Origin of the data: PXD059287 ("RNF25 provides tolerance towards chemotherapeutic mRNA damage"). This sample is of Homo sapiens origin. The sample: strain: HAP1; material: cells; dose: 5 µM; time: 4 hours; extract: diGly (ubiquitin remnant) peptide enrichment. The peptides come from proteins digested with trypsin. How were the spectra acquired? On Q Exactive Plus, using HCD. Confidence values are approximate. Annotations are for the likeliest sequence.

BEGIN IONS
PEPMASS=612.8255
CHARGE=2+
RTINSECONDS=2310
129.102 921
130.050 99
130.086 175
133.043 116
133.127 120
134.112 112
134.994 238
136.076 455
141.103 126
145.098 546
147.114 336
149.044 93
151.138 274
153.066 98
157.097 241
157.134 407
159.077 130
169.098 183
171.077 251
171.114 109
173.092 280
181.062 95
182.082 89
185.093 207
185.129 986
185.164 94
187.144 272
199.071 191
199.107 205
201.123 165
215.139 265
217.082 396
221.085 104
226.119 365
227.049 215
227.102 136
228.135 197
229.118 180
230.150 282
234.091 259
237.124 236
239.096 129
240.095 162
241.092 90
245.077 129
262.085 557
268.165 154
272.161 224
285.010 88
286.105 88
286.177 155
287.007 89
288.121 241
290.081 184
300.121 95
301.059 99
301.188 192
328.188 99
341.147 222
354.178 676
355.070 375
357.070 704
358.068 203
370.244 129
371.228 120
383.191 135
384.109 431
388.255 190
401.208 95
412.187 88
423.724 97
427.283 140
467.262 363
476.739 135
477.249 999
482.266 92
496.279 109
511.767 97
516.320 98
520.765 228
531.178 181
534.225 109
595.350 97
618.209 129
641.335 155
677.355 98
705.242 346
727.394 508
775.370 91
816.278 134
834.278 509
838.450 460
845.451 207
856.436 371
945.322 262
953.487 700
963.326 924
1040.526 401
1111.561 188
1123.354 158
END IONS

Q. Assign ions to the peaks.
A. {"y1 +K[+4.0251]": 151.14, "y3 +YL": 427.28, "y6 +GQD": 727.39, "y7 +E": 856.44, "y8 +P": 953.49, "y8 2+": 477.25, "y9 +S": 1040.53, "y9 2+": 520.77, "y10 +A": 1111.56, "b2 +IA": 185.13, "b3 +S": 272.16, "y1-H2O": 133.13, "y1-NH3": 134.11, "a2": 157.13, "int PEGQ": 412.19, "Imm-Y": 136.08}

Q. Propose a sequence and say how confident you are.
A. IASPEGQDYLK[+4.0251] - 99%

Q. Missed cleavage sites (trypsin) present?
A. No, none.

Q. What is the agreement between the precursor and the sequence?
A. The error is +2.3 ppm relative to the theoretical m/z of 612.8241.

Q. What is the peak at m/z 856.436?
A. What appears at m/z 856.436 is y7, namely the last 7 residues (EGQDYLK), charge 1+.